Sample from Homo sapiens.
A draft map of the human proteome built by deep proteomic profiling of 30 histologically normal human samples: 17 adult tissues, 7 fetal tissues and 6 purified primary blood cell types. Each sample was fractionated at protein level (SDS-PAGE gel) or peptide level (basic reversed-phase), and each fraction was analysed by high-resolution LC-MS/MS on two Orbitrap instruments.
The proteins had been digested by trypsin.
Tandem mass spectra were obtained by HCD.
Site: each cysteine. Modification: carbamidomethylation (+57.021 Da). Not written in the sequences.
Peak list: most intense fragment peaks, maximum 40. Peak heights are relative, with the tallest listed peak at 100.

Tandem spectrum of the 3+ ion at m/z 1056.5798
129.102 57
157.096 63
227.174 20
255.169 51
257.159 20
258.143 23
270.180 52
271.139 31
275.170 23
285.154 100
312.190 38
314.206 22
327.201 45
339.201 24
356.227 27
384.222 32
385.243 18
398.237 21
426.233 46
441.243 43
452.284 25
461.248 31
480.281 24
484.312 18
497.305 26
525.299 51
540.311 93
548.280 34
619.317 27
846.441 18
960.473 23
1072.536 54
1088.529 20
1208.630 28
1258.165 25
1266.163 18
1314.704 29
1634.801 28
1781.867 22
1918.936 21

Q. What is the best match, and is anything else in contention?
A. [+43.0058]-LLGNVLVTVLAIHFGKEFTPEVQASWQK (prob. 99%)

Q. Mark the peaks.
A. 275.170 -> y2+, 461.248 -> y3+, 548.280 -> y4+, 619.317 -> y5+, 846.441 -> y7+, 1072.536 -> y9+, 1634.801 -> y14+, 1781.867 -> y15+, 1918.936 -> y16+, 1208.630 -> y21++, 1258.165 -> y22++, 1314.704 -> y23++, 157.096 -> b1+, 270.180 -> b2+, 327.201 -> b3+, 441.243 -> b4+, 540.311 -> b5+, 257.159 -> y2-H2O+, 258.143 -> y2-NH3+, 129.102 -> a1+, 271.139 -> internal GNV, 285.154 -> internal LGN, 314.206 -> internal LVT, 384.222 -> internal LGNV, 385.243 -> internal TVLA

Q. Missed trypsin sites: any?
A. Total missed: 1 (after K16).

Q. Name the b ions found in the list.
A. b1, b2, b3, b4 and b5.

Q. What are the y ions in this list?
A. y2, y3, y4, y5, y7, y9, y14, y15, y16, y21, y22 and y23.

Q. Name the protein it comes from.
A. Hemoglobin subunit gamma-2 (HBG2, P69892), residues 106 to 133 (shared; other genes: 1).